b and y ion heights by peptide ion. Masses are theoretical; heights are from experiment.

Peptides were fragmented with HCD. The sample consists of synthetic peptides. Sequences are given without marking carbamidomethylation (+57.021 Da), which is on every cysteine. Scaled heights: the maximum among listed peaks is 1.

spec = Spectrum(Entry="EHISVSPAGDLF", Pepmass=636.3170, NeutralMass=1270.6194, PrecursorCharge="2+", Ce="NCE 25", msms={166.086: (0.28, "y1+"), 267.109: (0.05, "b2+"), 279.170: (0.19, "y2+"), 375.693: (0.04, "b7++"), 380.193: (0.07, "b3+"), 394.197: (0.02, "y3+"), 411.211: (0.06, "b8++"), 439.722: (0.03, "b9++"), 451.219: (0.02, "y4+"), 467.225: (0.03, "b4+"), 497.235: (0.29, "b10++"), 522.256: (0.01, "y5+"), 553.777: (0.15, "b11++"), 566.293: (0.13, "b5+"), 619.309: (0.17, "y6+"), 653.325: (0.33, "b6+"), 706.341: (0.09, "y7+"), 750.378: (0.01, "b7+"), 821.415: (0.10, "b8+"), 878.437: (0.06, "b9+"), 993.464: (1.00, "b10+"), 1106.548: (0.23, "b11+")})

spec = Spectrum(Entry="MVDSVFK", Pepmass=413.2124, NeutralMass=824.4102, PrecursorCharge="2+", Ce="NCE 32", msms={147.113: (0.27, "y1+"), 231.116: (0.13, "b2+"), 294.181: (1.00, "y2+"), 346.143: (0.03, "b3+"), 393.250: (0.12, "y3+"), 433.175: (0.02, "b4+"), 480.282: (0.30, "y4+"), 595.309: (0.78, "y5+"), 694.377: (0.55, "y6+")})

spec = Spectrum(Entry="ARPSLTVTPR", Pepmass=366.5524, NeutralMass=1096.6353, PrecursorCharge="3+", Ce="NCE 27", msms={136.589: (0.02, "y2++"), 175.119: (0.24, "y1+"), 187.113: (0.04, "y3++"), 228.146: (0.13, "b2+"), 236.648: (0.02, "y4++"), 263.161: (0.03, "b5++"), 272.172: (0.53, "y2+"), 287.171: (0.01, "y5++"), 313.685: (0.11, "b6++"), 325.198: (0.01, "b3+"), 343.713: (0.01, "y6++"), 363.219: (0.01, "b7++"), 373.219: (1.00, "y3+"), 412.230: (0.49, "b4+"), 413.743: (0.01, "b8++"), 472.288: (0.77, "y4+"), 513.806: (0.01, "y9++"), 525.314: (0.66, "b5+"), 573.336: (0.38, "y5+"), 626.362: (0.28, "b6+"), 686.420: (0.01, "y6+"), 725.430: (0.05, "b7+"), 773.452: (0.01, "y7+")})

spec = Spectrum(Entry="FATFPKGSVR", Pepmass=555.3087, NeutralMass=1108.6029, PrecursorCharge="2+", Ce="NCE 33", msms={175.119: (0.38, "y1+"), 219.113: (0.24, "b2+"), 320.160: (0.21, "b3+"), 322.198: (0.16, "y6++"), 395.732: (0.07, "y7++"), 418.241: (0.10, "y4+"), 446.256: (0.09, "y8++"), 481.775: (0.08, "y9++"), 643.389: (1.00, "y6+"), 790.457: (0.20, "y7+"), 891.505: (0.29, "y8+")})

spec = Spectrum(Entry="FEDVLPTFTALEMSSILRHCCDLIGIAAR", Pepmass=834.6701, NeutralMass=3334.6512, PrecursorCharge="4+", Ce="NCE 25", msms={175.119: (0.02, "y1+"), 277.118: (0.08, "b2+"), 392.145: (0.09, "b3+"), 487.299: (0.01, "y5+"), 491.214: (0.06, "b4+"), 604.298: (0.04, "b5+"), 721.361: (0.02, "y12++"), 777.903: (0.03, "y13++"), 796.405: (0.01, "y21+++"), 802.398: (0.02, "b7+"), 834.445: (1.00, "y14++"), 845.427: (0.04, "y22+++"), 877.961: (0.02, "y15++"), 911.461: (0.30, "y24+++"), 912.766: (0.06, "b23+++"), 921.477: (0.02, "y16++"), 949.156: (0.10, "y25+++"), 986.997: (0.02, "y17++"), 1020.521: (0.05, "y27+++"), 1051.519: (0.04, "y18++"), 1063.535: (0.01, "y28+++"), 1108.061: (0.02, "y19++"), 1121.551: (0.02, "b10+"), 1143.579: (0.03, "y20++"), 1194.103: (0.02, "y21++"), 1267.637: (0.01, "y22++"), 1366.688: (0.04, "y24++")})

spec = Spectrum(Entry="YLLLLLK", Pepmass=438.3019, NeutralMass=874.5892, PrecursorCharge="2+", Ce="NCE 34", msms={147.113: (0.45, "y1+"), 260.197: (0.38, "y2+"), 277.155: (0.29, "b2+"), 373.281: (0.44, "y3+"), 486.365: (0.27, "y4+"), 599.449: (1.00, "y5+"), 712.533: (0.45, "y6+")})

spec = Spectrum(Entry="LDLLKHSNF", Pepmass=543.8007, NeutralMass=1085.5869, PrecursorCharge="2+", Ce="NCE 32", msms={166.086: (0.78, "y1+"), 229.118: (0.97, "b2+"), 280.129: (0.16, "y2+"), 342.202: (0.59, "b3+"), 373.203: (0.12, "y6++"), 429.745: (0.71, "y7++"), 461.261: (0.40, "b8++"), 487.259: (0.51, "y8++"), 504.220: (0.99, "y4+"), 632.315: (1.00, "y5+"), 745.399: (0.59, "y6+"), 807.472: (0.24, "b7+"), 858.483: (0.57, "y7+"), 973.510: (0.75, "y8+")})

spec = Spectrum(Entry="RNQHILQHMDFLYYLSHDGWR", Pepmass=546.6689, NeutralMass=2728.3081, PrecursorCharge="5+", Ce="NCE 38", msms={175.119: (0.37, "y1+"), 268.638: (0.33, "b4++"), 271.151: (0.11, "b2+"), 325.180: (0.25, "b5++"), 335.656: (0.36, "y5++"), 343.190: (0.05, "b8+++"), 379.172: (0.23, "y6++"), 381.722: (0.15, "b6++"), 399.210: (0.38, "b3+"), 418.220: (1.00, "y3+"), 425.212: (0.66, "b10+++"), 435.714: (0.22, "y7++"), 445.751: (0.38, "b7++"), 474.235: (0.13, "b11+++"), 514.281: (0.36, "b8++"), 517.246: (0.23, "y8++"), 533.247: (0.56, "y4+"), 536.269: (0.67, "b4+"), 579.801: (0.09, "b9++"), 598.778: (0.12, "y9++"), 637.315: (0.90, "b10++"), 649.353: (0.16, "b5+"), 670.306: (0.33, "y5+"), 710.849: (0.46, "b11++"), 728.854: (0.05, "y11++"), 757.338: (0.72, "y6+"), 762.437: (0.22, "b6+"), 767.391: (0.19, "b12++"), 848.922: (0.07, "b13++"), 870.422: (0.38, "y7+"), 890.495: (0.42, "b7+"), 1033.485: (0.28, "y8+"), 1196.548: (0.13, "y9+")})

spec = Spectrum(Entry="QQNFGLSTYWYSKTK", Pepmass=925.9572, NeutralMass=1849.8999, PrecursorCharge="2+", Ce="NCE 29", msms={147.113: (0.36, "y1+"), 248.160: (0.24, "y2+"), 257.124: (0.51, "b2+"), 371.167: (0.19, "b3+"), 376.255: (0.23, "y3+"), 463.287: (0.73, "y4+"), 626.351: (0.49, "y5+"), 740.877: (0.20, "y12++"), 812.430: (0.61, "y6+"), 1076.541: (0.30, "y8+"), 1163.573: (1.00, "y9+"), 1276.657: (0.33, "y10+"), 1333.679: (0.83, "y11+"), 1480.747: (0.27, "y12+"), 1594.790: (0.38, "y13+")})

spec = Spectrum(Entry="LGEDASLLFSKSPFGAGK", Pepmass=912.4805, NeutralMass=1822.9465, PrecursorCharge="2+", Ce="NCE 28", msms={147.113: (0.08, "y1+"), 171.113: (0.05, "b2+"), 204.134: (0.36, "y2+"), 275.171: (0.15, "y3+"), 300.155: (0.14, "b3+"), 332.193: (0.33, "y4+"), 415.182: (0.19, "b4+"), 479.261: (0.07, "y5+"), 486.219: (0.16, "b5+"), 573.251: (0.20, "b6+"), 576.314: (0.67, "y6+"), 626.358: (0.04, "y12++"), 663.346: (0.52, "y7+"), 669.874: (0.10, "y13++"), 686.336: (0.32, "b7+"), 705.393: (0.22, "y14++"), 762.906: (0.15, "y15++"), 791.441: (0.25, "y8+"), 799.420: (0.21, "b8+"), 827.428: (0.13, "y16++"), 855.938: (0.16, "y17++"), 878.473: (0.75, "y9+"), 946.488: (0.09, "b9+"), 1025.542: (1.00, "y10+"), 1138.625: (0.63, "y11+"), 1161.615: (0.06, "b11+"), 1248.647: (0.12, "b12+"), 1251.710: (0.24, "y12+"), 1338.742: (0.25, "y13+"), 1409.779: (0.07, "y14+"), 1492.768: (0.05, "b14+"), 1620.827: (0.06, "b16+")})

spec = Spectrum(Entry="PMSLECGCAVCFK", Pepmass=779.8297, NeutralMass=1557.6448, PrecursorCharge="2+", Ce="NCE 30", msms={147.113: (0.20, "y1+"), 229.101: (0.58, "b2+"), 294.181: (0.29, "y2+"), 316.133: (0.72, "b3+"), 429.217: (0.16, "b4+"), 454.212: (0.75, "y3+"), 553.280: (0.24, "y4+"), 558.259: (0.18, "b5+"), 624.317: (0.23, "y5+"), 784.348: (0.18, "y6+"), 841.370: (0.44, "y7+"), 1001.400: (0.82, "y8+"), 1006.379: (0.15, "b9+"), 1105.448: (0.13, "b10+"), 1130.443: (0.67, "y9+"), 1243.527: (0.33, "y10+"), 1330.559: (1.00, "y11+"), 1461.599: (0.20, "y12+")})

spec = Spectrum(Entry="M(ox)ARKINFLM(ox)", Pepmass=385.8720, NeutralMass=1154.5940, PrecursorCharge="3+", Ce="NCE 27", msms={166.053: (1.00, "y1+"), 279.137: (0.06, "y2+"), 308.684: (0.04, "b5++"), 365.705: (0.10, "b6++"), 439.239: (0.30, "b7++"), 495.781: (0.24, "b8++"), 503.276: (0.10, "b4+"), 504.787: (0.06, "y8++"), 616.360: (0.07, "b5+"), 730.403: (0.11, "b6+")})